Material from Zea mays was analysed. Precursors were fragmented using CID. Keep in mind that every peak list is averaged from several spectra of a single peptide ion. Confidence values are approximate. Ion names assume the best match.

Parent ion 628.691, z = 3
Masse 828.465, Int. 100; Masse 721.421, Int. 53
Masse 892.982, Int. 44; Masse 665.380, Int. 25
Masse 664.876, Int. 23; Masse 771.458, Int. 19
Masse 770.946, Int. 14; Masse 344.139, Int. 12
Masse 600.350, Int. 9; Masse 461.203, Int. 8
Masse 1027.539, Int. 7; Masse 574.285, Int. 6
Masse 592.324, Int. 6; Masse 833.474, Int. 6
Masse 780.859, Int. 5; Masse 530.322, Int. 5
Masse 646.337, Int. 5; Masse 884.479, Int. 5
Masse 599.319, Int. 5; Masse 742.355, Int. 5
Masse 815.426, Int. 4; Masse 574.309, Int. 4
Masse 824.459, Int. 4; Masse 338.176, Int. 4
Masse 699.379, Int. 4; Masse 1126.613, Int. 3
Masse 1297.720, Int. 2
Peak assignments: y5 at 530.32, y8 at 833.47, y11 2+ at 600.35, y12 2+ at 664.88, y13 2+ at 721.42, y14 2+ at 770.95, y15 2+ at 828.47, y16 2+ at 892.98, b3 at 344.14, y16-NH3 2+ at 884.48, y12 2+ 13C at 665.38, y14 2+ 13C at 771.46
Candidates, best first: {"VEDVLERPLGFVAQAIK": 0.99}
Formula: C86H142N22O25; Share of listed intensity explained: 81%; Order not fixed by the main ion series: R7-L9, G10-V12, A13-K17